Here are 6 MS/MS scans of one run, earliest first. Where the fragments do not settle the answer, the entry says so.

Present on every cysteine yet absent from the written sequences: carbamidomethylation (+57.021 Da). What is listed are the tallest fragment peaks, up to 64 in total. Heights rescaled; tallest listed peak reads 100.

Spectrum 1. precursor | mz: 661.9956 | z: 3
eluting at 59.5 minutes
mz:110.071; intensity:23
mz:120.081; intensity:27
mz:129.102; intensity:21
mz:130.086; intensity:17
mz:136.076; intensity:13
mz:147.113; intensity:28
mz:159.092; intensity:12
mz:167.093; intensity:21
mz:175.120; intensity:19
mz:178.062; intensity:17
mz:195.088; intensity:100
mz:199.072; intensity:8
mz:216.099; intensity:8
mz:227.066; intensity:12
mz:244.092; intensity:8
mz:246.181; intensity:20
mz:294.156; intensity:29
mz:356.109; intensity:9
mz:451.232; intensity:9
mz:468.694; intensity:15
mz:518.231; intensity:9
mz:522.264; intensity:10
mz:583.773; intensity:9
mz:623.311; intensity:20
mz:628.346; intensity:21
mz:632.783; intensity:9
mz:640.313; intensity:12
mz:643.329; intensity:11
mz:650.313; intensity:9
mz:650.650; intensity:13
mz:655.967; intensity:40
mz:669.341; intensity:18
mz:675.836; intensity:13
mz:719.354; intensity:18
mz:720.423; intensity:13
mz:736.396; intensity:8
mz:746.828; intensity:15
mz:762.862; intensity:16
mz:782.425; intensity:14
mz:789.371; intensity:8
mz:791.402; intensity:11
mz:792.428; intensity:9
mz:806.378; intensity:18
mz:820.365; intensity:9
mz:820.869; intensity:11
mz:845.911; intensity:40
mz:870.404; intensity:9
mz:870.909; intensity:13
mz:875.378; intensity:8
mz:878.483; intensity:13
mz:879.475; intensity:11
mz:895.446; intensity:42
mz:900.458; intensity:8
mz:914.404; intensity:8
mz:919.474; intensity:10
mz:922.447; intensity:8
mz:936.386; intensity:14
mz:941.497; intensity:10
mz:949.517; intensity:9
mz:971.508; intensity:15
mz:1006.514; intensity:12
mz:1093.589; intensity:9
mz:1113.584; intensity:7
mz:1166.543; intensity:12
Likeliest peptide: GHVFEESQVAGTPMFVVK plus a sodium ion in place of a proton (+21.982 Da), site not determined (probable, 90%)
Marked peaks: [(195.088, "b2"), (895.446, "y16++"), (845.911, "y15++"), (294.156, "b3"), (147.113, "y1"), (120.081, "imm F"), (110.071, "imm H"), (167.093, "a2"), (129.102, "y1-H2O"), (246.181, "y2"), (130.086, "y1-NH3"), (746.828, "b14++"), (468.694, "b8++"), (936.386, "b8"), (878.483, "y8"), (820.869, "b15++ 13C"), (518.231, "b9++"), (820.365, "b15++"), (632.783, "b12++"), (949.517, "y9"), (216.099, "SQ internal")]

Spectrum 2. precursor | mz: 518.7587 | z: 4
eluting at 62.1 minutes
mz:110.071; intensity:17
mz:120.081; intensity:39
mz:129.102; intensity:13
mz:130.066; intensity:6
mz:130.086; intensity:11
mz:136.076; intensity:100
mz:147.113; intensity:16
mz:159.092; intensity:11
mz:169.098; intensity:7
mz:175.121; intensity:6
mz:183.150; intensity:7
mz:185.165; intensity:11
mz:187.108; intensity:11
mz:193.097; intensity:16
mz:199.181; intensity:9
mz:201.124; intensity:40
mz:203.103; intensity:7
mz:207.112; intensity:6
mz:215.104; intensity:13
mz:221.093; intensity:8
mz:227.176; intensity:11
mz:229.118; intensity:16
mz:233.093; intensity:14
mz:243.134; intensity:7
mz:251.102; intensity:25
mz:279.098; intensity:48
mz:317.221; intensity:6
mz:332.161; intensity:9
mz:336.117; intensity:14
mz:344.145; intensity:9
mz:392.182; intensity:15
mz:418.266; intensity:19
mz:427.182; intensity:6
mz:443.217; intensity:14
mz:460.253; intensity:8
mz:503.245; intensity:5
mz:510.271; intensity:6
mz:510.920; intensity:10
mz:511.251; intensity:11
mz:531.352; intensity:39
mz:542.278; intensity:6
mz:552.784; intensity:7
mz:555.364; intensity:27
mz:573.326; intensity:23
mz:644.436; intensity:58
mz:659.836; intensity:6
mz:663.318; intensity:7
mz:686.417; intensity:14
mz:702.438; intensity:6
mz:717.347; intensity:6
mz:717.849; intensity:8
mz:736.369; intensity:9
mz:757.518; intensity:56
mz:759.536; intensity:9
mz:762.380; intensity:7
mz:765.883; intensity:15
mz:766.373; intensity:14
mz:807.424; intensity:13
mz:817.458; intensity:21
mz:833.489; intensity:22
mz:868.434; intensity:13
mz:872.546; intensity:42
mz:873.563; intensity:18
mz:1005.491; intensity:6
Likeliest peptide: VDIDVPDVDVHGP(+15.99)DWHLK (uncertain, 40%) / VDIDVPDVDVHGPDW(+15.99)HLK (outside chance, 25%) / VDIDVPDVDVHGPDWH(+15.99)LK (outside chance, 5%)
The peaks do not settle the modification site.
Marked peaks, taking the likeliest candidate: [(110.071, "imm H"), (147.113, "y1"), (765.883, "y13++"), (443.217, "b4"), (215.104, "b2"), (868.434, "y7"), (129.102, "y1-H2O"), (159.092, "imm W"), (130.086, "y1-NH3"), (511.251, "y13+++ 13C"), (187.108, "a2"), (510.920, "y13+++"), (717.849, "y12++ 13C"), (552.784, "y9++"), (659.836, "y11++"), (717.347, "y12++"), (1005.491, "y8"), (542.278, "b5"), (503.245, "y8++")]

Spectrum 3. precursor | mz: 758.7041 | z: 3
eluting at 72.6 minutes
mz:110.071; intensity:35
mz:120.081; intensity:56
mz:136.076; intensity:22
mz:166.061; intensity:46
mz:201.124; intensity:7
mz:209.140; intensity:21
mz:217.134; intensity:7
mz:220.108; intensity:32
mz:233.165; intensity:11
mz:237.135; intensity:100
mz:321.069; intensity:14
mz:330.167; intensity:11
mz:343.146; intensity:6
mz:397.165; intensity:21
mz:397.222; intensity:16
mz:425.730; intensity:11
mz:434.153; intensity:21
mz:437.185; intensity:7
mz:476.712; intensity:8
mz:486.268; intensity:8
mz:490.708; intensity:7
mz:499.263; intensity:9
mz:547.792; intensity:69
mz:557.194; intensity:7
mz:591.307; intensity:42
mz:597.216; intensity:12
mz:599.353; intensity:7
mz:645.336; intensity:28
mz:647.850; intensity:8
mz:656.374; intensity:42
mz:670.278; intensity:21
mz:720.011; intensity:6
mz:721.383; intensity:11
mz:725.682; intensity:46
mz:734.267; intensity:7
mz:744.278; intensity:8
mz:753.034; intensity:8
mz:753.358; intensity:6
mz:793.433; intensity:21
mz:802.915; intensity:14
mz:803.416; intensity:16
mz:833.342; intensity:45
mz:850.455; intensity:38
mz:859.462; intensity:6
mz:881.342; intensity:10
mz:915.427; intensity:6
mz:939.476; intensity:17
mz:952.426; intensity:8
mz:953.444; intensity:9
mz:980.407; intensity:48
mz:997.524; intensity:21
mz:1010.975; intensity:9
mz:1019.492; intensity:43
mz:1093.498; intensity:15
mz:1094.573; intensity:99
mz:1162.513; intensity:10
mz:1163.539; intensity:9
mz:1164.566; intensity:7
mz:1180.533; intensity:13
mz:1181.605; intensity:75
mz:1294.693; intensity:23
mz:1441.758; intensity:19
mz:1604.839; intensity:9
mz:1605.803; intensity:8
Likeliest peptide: VHCCLYFISPFGHGLRPVD (secure, 99%)
Marked peaks: [(237.135, "b2"), (1094.573, "y10"), (1181.605, "y11"), (547.792, "y10++"), (120.081, "imm F"), (980.407, "b7"), (725.682, "y18+++"), (833.342, "b6"), (1019.492, "y17++"), (656.374, "y6"), (591.307, "y11++"), (850.455, "y8"), (110.071, "imm H"), (1294.693, "y12"), (136.076, "imm Y"), (397.165, "b3"), (793.433, "y7"), (997.524, "y9"), (434.153, "CCL internal"), (209.140, "a2"), (670.278, "b5"), (1441.758, "y13"), (939.476, "y16++"), (397.222, "y7++"), (803.416, "y14++ 13C"), (1093.498, "b8"), (321.069, "CC internal"), (802.915, "y14++"), (1180.533, "b9"), (597.216, "CCLY internal"), (721.383, "y13++"), (425.730, "y8++"), (330.167, "y3"), (1162.513, "b9-H2O"), (1010.975, "y17-NH3++"), (1604.839, "y14"), (499.263, "y9++"), (486.268, "y4"), (753.034, "prec-NH3+++"), (647.850, "y12++"), (490.708, "b7++"), (201.124, "IS internal"), (437.185, "CLY internal"), (1164.566, "y11-NH3"), (557.194, "b4"), (599.353, "y5"), (859.462, "y15++")]

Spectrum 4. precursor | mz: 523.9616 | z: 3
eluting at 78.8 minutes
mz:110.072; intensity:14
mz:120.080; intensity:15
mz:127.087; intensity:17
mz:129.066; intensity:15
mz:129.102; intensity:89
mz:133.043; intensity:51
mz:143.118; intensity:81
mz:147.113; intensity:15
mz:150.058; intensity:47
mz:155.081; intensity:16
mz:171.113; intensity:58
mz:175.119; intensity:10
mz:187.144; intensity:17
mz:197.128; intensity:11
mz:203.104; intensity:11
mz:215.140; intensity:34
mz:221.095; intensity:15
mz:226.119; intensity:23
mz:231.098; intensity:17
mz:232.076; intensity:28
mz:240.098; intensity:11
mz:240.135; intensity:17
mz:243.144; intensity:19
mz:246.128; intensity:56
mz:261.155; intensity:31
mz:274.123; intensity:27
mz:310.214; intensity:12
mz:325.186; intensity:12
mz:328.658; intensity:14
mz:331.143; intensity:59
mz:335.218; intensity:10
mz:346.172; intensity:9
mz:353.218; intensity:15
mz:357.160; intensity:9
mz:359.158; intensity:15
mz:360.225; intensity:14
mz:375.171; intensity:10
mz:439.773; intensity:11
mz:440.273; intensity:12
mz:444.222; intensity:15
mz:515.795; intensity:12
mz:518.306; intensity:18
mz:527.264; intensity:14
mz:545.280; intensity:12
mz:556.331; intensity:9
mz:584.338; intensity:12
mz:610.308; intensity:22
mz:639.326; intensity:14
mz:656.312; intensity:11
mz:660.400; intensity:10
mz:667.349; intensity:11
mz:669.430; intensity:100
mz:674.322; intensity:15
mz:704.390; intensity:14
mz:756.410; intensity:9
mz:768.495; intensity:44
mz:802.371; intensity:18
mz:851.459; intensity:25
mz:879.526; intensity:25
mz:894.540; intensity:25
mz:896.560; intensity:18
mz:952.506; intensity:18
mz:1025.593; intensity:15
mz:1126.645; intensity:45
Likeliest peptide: VACITEQVLT(-18.01)LVNK (probable, 85%)
Marked peaks: [(669.430, "y6"), (129.102, "y1-H2O"), (143.118, "a2"), (331.143, "b3"), (171.113, "b2"), (246.128, "CI-CO internal"), (133.043, "imm C(cam)"), (1126.645, "y10"), (768.495, "y7"), (215.140, "IT internal"), (261.155, "y2"), (232.076, "AC internal"), (274.123, "CI internal"), (879.526, "y8-NH3"), (243.144, "y2-H2O"), (896.560, "y8"), (802.371, "b7"), (231.098, "TE internal"), (187.144, "IT-CO internal"), (359.158, "TEQ internal"), (444.222, "b4"), (147.113, "y1"), (674.322, "b6"), (1025.593, "y9"), (360.225, "y3"), (527.264, "b5-H2O"), (310.214, "LT(-18.01)L internal"), (440.273, "y8-NH3++"), (545.280, "b5"), (203.104, "TE-CO internal"), (656.312, "b6-H2O"), (197.128, "LT(-18.01) internal"), (439.773, "y8-H2O++"), (375.171, "CIT internal"), (335.218, "y6++"), (357.160, "CIT-H2O internal")]

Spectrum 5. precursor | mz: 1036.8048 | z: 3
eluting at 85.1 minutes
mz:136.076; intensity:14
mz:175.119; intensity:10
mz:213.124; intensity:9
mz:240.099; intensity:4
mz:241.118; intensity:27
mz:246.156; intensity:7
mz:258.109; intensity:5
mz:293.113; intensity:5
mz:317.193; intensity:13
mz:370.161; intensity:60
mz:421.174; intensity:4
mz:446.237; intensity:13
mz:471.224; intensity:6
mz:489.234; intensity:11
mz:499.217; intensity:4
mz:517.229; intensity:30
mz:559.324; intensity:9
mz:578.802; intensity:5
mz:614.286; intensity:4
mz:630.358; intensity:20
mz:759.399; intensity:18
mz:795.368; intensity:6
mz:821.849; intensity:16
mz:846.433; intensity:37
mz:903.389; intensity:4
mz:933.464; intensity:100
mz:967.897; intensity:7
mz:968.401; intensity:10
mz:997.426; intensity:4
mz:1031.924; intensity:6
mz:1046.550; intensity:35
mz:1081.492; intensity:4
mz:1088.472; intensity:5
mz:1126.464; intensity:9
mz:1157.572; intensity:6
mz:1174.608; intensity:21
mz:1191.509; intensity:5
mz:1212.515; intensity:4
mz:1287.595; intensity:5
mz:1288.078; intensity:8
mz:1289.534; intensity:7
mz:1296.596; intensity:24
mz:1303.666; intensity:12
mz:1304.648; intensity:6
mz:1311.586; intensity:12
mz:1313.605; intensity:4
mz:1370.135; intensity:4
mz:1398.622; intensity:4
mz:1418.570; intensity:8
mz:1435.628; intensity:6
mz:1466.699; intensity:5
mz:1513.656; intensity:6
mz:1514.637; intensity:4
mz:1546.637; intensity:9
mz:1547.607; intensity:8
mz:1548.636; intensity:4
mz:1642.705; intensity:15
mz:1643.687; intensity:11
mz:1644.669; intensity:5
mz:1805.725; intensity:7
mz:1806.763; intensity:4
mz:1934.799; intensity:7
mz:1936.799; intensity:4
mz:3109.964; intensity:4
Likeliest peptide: (+26.02)-VDEFPLCGHMVSDEYEQLSSEALEAAR (uncertain, 60%)
Marked peaks: [(933.464, "y9"), (370.161, "b3"), (846.433, "y8"), (1046.550, "y10"), (517.229, "b4"), (241.118, "b2"), (1296.596, "y23++"), (1174.608, "y11"), (630.358, "y6"), (759.399, "y7"), (821.849, "b14++"), (1642.705, "b14"), (136.076, "imm Y"), (317.193, "y3"), (446.237, "y4"), (1311.586, "b11"), (489.234, "a4"), (968.401, "b16++ 13C"), (175.119, "y1"), (559.324, "y5"), (213.124, "a2"), (1288.078, "y23-NH3++"), (967.897, "b16++"), (1934.799, "b16"), (246.156, "y2"), (1031.924, "b17++"), (1157.572, "y11-NH3"), (1513.656, "b13"), (1287.595, "y23-H2O++"), (1088.472, "b18++"), (578.802, "y11-H2O++"), (293.113, "EY internal"), (258.109, "EQ internal"), (1466.699, "y13"), (614.286, "b5"), (1370.135, "y24++"), (499.217, "b4-H2O"), (1212.515, "b10"), (903.389, "b15++"), (240.099, "EQ-H2O internal"), (1398.622, "b12"), (421.174, "YEQ internal")]

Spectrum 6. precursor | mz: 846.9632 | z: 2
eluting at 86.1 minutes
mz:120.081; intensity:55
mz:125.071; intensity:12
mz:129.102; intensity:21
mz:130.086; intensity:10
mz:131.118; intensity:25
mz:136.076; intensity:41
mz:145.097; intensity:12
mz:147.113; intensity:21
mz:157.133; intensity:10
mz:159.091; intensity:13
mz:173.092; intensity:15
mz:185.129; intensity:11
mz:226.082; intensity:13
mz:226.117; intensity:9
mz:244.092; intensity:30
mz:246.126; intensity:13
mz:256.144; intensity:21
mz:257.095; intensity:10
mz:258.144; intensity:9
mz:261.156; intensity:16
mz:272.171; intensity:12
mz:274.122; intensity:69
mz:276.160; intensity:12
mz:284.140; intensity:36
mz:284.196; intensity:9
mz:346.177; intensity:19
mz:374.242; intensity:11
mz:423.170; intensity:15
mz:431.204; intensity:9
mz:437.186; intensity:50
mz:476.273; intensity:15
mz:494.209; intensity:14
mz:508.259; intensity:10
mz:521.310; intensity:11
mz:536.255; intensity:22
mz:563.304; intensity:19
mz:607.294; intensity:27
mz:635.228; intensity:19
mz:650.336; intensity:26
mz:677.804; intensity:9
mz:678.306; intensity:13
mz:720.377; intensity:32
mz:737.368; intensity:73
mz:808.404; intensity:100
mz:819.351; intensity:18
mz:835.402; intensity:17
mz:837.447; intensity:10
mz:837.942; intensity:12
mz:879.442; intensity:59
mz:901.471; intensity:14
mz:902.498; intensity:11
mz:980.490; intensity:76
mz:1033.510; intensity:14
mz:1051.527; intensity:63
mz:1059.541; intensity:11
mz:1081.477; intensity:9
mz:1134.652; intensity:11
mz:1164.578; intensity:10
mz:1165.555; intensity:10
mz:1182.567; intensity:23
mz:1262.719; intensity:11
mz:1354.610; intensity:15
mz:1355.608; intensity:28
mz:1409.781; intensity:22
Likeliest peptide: PWFQNSSVILFLNK (probable, 95%)
Marked peaks: [(120.081, "imm F"), (284.140, "b2"), (1409.781, "y12"), (129.102, "y1-H2O"), (147.113, "y1"), (256.144, "a2"), (261.156, "y2"), (159.091, "imm W"), (1262.719, "y11"), (521.310, "y4"), (1134.652, "y10"), (374.242, "y3"), (130.086, "y1-NH3"), (431.204, "b3")]

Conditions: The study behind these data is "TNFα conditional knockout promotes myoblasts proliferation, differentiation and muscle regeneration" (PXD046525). Organism of origin: Mus musculus. The study asks how loss of TNFα in muscle affects myoblast differentiation and which proteins in the TNFα pathway change. Primary myoblasts from floxed control and TNFα conditional knockout mice were differentiated for 2 days, and their nuclear and cytoplasmic proteins were profiled separately. The sample: material: primary myoblasts; genotype: floxed control (Tnf flox); time: 2 days differentiation; extract: nuclear protein fraction. The protease here was trypsin. Peptides were fragmented with HCD and the spectra were recorded on Orbitrap Exploris 480.